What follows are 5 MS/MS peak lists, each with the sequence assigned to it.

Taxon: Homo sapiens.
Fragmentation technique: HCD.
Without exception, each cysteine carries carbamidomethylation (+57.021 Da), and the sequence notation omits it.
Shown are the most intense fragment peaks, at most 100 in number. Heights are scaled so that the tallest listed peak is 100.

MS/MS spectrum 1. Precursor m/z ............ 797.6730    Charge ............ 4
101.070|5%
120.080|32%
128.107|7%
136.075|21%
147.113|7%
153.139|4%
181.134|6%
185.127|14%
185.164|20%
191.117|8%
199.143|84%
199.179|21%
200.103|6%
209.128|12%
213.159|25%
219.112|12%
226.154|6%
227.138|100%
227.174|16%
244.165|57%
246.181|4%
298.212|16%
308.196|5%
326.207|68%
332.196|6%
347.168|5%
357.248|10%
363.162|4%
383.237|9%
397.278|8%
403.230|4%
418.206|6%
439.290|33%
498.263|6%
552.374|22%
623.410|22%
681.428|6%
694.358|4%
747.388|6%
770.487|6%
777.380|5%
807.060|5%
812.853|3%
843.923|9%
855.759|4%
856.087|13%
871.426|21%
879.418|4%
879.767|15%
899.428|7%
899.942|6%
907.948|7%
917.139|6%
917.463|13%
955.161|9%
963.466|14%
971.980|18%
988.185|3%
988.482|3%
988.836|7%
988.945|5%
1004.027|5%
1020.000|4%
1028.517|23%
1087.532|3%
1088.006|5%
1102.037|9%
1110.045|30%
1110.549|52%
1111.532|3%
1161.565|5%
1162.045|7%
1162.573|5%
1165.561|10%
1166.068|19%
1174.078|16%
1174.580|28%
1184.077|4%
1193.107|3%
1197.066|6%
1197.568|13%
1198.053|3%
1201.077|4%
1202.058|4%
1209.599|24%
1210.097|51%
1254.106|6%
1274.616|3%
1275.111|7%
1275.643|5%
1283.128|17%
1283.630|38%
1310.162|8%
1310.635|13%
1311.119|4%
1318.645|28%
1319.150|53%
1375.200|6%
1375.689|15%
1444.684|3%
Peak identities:
ion	m/z
b2	227.138
a2	199.143
b3	326.207
y22^2+ iso1	1319.150
y18^2+ iso1	1110.549
y20^2+ iso1	1210.097
y21^2+ iso1	1283.630
b4	439.290
immonium F	120.080
y18^2+	1110.045
y22^2+	1318.645
y19^2+ iso1	1174.580
int. LV	213.159
y20^2+	1209.599
y17^2+	1028.517
b6	623.410
b5	552.374
int. LI-CO	199.179
immonium Y	136.075
int. LV-CO	185.164
y19-NH3^2+ iso1	1166.068
y16^2+	971.980
y21^2+	1283.128
y19^2+	1174.078
int. LI	227.174
a3	298.212
y16-NH3^2+	963.466
int. IA	185.127
b2-H2O	209.128
int. AF	219.112
y19-NH3^2+	1165.561
y14^2+	843.923
int. AF-CO	191.117
y15^2+	907.948
y15-NH3^2+	899.428
y21-NH3^2+ iso1	1275.111
int. AQ	200.103
b7	770.487
y23^2+	1375.200
int. IAF	332.196
y23^3+	917.139
b3-H2O	308.196
immonium Q	101.070
y20-NH3^2+	1201.077
y17-NH3^2+	1020.000
y22^3+	879.418
y21^3+	855.759
y21-NH3^2+	1274.616
Call: (+42.01)-ALVLIAFAQYLQQCPFEDHVKLVNEVT
Match confidence: 90%
Competing matches: none found
Modifications: acetylation on the N-terminus | Formula: C147H227N35O42S | Error: +6.4 ppm | Taxon: Homo sapiens

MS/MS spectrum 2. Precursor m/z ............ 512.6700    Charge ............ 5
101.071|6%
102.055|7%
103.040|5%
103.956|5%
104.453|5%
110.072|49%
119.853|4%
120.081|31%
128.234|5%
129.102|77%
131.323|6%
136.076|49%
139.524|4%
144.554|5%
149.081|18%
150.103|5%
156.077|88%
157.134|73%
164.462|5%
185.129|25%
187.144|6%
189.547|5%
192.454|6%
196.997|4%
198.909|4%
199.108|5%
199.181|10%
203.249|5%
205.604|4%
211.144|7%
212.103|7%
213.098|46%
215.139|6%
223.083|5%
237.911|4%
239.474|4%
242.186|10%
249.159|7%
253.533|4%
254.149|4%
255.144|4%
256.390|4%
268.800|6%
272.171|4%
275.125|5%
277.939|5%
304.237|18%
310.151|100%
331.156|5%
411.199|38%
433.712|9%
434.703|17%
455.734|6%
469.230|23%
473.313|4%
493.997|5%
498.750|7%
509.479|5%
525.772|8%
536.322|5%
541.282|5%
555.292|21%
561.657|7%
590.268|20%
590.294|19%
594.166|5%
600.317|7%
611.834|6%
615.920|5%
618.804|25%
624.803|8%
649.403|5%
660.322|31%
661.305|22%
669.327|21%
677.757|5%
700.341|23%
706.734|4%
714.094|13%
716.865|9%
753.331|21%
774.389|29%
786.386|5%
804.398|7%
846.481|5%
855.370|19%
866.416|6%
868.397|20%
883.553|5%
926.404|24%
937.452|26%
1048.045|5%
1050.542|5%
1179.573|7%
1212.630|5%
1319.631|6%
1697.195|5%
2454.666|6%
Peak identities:
ion	m/z
y3	310.151
y1	156.077
a2	157.134
immonium H	110.072
immonium Y	136.076
y2	213.098
y4	411.199
b12-H2O^2+	660.322
b7	774.389
b8	937.452
b2	185.129
b11^2+	618.804
b8^2+	469.230
b6	661.305
y10^2+	555.292
y7-H2O	753.331
b12^2+	669.327
y8	868.397
b10^2+	590.294
y8^2+	434.703
int. LK	242.186
b13-H2O^2+	716.865
b9^2+	525.772
b10	1179.573
int. PN	212.103
immonium E	102.055
y8-CH4SO	804.398
y9^2+	498.750
y11^2+	611.834
int. TL-CO	187.144
int. TL	215.139
b12-H2O	1319.631
int. HH	275.125
b6^2+	331.156
b9	1050.542
int. TP	199.108
b3-H2O	254.149
Call: ALSDHHIYLEGTLLKPNM(+15.99)VTPGH
Match confidence: 99%
Competing matches: none found
Modifications: oxidation on M18 | Formula: C114H179N31O34S | Error: +7.2 ppm | Taxon: Homo sapiens

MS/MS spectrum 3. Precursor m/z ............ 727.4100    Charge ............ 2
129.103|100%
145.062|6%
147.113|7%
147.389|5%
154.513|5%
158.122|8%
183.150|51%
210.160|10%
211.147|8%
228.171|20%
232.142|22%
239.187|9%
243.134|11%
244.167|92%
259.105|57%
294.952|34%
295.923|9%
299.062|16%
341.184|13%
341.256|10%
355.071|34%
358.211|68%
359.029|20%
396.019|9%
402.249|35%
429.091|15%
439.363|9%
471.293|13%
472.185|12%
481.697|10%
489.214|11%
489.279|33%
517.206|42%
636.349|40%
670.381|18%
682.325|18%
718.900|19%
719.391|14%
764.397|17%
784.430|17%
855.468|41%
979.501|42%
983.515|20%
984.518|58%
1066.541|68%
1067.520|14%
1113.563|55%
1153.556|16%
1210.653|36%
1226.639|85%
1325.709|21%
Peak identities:
ion	m/z
y1-H2O	129.103
y2	244.167
y11	1226.639
y3	358.211
y9	984.518
y10	1113.563
y8	855.468
b11	1210.653
y12	1325.709
b9	983.515
b2	228.171
precursor-NH3^2+	718.900
b6	670.381
b7	784.430
y4	471.293
y3-NH3	341.184
int. LE	243.134
b3	341.256
b2-H2O	210.160
b2-NH3	211.147
y1	147.113
Call: KVLEEANQAINPK
Match confidence: 99%
Competing matches: none found
Modifications: none | Formula: C63H108N18O21 | Error: +8.1 ppm | Taxon: Homo sapiens

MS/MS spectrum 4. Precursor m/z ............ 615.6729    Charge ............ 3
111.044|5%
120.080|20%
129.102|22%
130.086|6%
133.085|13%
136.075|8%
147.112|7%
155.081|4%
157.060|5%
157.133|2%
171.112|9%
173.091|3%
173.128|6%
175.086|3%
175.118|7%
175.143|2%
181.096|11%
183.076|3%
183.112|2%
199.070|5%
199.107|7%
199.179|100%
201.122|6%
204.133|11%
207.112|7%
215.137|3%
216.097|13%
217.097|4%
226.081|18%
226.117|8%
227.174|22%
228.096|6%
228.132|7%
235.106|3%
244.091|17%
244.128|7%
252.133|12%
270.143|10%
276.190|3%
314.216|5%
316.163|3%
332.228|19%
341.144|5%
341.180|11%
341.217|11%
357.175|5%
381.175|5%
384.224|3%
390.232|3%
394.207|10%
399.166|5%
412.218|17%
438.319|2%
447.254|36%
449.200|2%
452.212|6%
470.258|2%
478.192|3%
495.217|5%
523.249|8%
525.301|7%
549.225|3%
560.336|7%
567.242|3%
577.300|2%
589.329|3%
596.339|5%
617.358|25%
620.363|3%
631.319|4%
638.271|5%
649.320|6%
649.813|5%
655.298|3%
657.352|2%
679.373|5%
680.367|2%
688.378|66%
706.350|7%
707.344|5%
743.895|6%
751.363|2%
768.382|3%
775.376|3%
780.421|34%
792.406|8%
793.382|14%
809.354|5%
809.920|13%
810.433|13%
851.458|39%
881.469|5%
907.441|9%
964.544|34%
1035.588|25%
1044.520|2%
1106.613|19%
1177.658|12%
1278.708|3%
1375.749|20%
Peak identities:
ion	m/z
a2	199.179
y14^2+	688.378
y8	851.458
y4	447.254
y7	780.421
y9	964.544
y6	617.358
y10	1035.588
b2	227.174
y14	1375.749
y11	1106.613
y3	332.228
int. NE-H2O	226.081
int. PTAAA	412.218
int. NE	244.091
int. NE-CO	216.097
y16^2+	809.920
b8	810.433
int. PTA-H2O	252.133
y12	1177.658
b3	341.217
y2	204.133
int. PTAA	341.180
int. PT-H2O	181.096
int. PTA	270.143
int. GL	171.112
immonium Y	136.075
y5	560.336
int. DK	244.128
int. PTAAAI	525.301
int. AY-CO	207.112
int. PT	199.107
int. IN	228.132
y15-H2O^2+	743.895
int. INE	357.175
y14-H2O^2+	679.373
b9	881.469
int. NEP	341.144
y3-H2O	314.216
int. TA-H2O	155.081
y12^2+	589.329
int. AY	235.106
y13	1278.708
int. TA	173.091
int. YGLD	449.200
b4	470.258
Call: IINEPTAAAIAYGLDKKG
Match confidence: 99%
Competing matches: none found
Modifications: none | Formula: C83H137N21O26 | Error: -4.1 ppm | Taxon: Homo sapiens

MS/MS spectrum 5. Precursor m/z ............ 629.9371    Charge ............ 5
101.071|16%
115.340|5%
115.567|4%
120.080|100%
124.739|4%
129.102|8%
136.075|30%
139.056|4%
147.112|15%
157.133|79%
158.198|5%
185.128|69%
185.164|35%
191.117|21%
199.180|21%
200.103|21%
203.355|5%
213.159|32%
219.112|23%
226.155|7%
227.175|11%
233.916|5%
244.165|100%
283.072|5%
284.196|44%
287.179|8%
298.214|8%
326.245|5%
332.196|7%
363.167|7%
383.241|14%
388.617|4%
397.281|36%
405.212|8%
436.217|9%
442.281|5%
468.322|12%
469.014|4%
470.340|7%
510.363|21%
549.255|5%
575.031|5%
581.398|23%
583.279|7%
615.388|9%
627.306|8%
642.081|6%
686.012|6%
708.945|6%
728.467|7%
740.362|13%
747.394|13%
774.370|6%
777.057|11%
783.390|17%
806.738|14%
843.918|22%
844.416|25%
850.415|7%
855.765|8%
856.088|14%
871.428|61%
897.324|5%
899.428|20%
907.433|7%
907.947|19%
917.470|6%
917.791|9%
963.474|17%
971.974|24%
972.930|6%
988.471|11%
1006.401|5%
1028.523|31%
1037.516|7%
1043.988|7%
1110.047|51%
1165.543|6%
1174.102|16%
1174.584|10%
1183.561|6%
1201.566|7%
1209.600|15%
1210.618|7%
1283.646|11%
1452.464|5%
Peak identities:
ion	m/z
immonium F	120.080
a2	157.133
b2	185.128
y18^2+	1110.047
b3	284.196
b4	397.281
int. LV-CO	185.164
int. LV	213.159
y17^2+	1028.523
immonium Y	136.075
y14^2+ iso1	844.416
y16^2+	971.974
int. AF	219.112
b6	581.398
y14^2+	843.918
int. AQ	200.103
int. AF-CO	191.117
b5	510.363
int. LI-CO	199.180
y15-NH3^2+	899.428
y15^2+	907.947
y16-NH3^2+	963.474
immonium Q	101.071
y20^2+	1209.600
y20^3+	806.738
y18^3+	740.362
int. LI	227.175
int. QYL	405.212
int. LIA	298.214
y21^3+	855.765
int. IAF	332.196
b7	728.467
int. AQY	363.167
y19-NH3^2+	1165.543
y17^3+	686.012
int. LVL	326.245
Call: ALVLIAFAQYLQQCPFEDHVKLVNEVT
Match confidence: 90%
Competing matches: none found
Modifications: only the fixed ones | Formula: C145H225N35O41S | Error: +5.5 ppm | Taxon: Homo sapiens